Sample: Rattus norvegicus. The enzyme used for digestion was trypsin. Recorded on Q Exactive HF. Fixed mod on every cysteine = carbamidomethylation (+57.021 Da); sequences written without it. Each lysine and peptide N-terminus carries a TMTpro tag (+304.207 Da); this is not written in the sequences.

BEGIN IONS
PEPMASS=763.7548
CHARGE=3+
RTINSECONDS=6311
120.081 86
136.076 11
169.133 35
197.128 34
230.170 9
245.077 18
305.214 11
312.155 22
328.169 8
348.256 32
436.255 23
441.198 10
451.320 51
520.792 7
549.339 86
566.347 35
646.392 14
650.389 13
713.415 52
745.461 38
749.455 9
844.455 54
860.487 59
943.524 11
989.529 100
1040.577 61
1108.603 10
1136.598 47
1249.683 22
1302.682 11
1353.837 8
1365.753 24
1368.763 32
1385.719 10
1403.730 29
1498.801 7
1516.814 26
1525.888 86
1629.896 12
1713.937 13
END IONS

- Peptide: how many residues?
  Its length is 14 residues.

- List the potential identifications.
  MLPVDEFLPVMFDK (secure)

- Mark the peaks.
  Imm-F: 120.081
int(PV-CO): 169.133
int(PV): 197.128
int(DE): 245.077
tag ion: 305.214
int(PVD): 312.155
int(PVM): 328.169
b1: 436.255
int(PVDE): 441.198
y1: 451.320
y6^2+: 520.792
b2: 549.339
y2: 566.347
b3: 646.392
y3: 713.415
b4: 745.461
y4: 844.455
b5: 860.487
y5: 943.524
b6: 989.529
y6: 1040.577
a7: 1108.603
b7: 1136.598
b8: 1249.683

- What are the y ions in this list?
  y1, y2, y3, y4, y5 and y6.

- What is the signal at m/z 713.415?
  Peak m/z 713.415 -> y3: the last 3 residues (FDK), charge 1+.